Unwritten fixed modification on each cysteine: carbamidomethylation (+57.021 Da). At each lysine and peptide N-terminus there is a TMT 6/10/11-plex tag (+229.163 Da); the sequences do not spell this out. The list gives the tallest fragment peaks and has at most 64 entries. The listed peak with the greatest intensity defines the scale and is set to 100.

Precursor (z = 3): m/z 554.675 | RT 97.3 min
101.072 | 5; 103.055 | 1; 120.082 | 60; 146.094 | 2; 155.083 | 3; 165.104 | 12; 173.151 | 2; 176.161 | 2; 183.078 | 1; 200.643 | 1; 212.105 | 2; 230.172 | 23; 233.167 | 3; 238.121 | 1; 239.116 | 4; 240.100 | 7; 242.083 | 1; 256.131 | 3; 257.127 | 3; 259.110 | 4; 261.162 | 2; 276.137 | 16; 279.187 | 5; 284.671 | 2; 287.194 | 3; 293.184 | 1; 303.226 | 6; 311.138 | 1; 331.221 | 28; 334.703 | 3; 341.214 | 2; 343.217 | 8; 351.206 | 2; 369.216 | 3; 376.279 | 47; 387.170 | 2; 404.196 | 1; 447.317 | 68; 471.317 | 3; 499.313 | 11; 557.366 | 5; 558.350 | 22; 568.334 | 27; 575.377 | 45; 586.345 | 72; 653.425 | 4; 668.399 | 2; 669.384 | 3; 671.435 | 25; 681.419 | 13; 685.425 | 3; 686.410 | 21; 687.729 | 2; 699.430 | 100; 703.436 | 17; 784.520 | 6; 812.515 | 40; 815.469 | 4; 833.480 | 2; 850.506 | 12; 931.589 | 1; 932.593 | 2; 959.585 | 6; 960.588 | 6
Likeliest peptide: TPASLIFQQAK
Confidence: confident
Not ruled out: none
Formula: C71[13C]8H130N16[15N]2O20 | Theoretical neutral mass: 1660.9918 Da | Intensity explained: 89% | Cleavages seen: 9 of 10 | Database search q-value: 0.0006 | From protein: Extracellular ligand-binding receptor (Dhaf_4926, B8G0I4) | Observed mass: 1661.003 Da | Termini: one end was not made by the enzyme
Annotated peaks: [(101.07, "immonium Q"), (120.08, "immonium F"), (230.17, "intact tag"), (233.17, "internal-IF-CO"), (238.12, "internal-PAS-H2O"), (256.13, "internal-PAS"), (257.13, "internal-QQ"), (261.16, "internal-IF"), (276.14, "internal-FQ"), (303.23, "a(1)"), (331.22, "b(1)"), (369.22, "internal-PASL"), (376.28, "y(1)"), (404.20, "internal-FQQ"), (447.32, "y(2)"), (471.32, "a(3)"), (499.31, "b(3)"), (557.37, "y(3)-H2O"), (558.35, "y(3)-NH3"), (568.33, "b(4)-H2O"), (575.38, "y(3)"), (586.35, "b(4)"), (671.44, "a(5)"), (681.42, "b(5)-H2O"), (685.43, "y(4)-H2O"), (686.41, "y(4)-NH3"), (699.43, "b(5)"), (703.44, "y(4)"), (784.52, "a(6)"), (812.52, "b(6)"), (833.48, "y(5)-NH3"), (850.51, "y(5)"), (931.59, "a(7)"), (932.59, "a(7) 13C"), (959.59, "b(7)"), (960.59, "b(7) 13C")]

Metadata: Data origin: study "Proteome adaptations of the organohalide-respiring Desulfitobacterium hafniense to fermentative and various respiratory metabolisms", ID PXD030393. The material is from Desulfitobacterium hafniense DCB-2. Experimental condition: strain: DCB-2; material: cells; extract: OFF-Gel peptide fraction; fraction: 12. Protease: trypsin. Acquired on Orbitrap Fusion Lumos with HCD.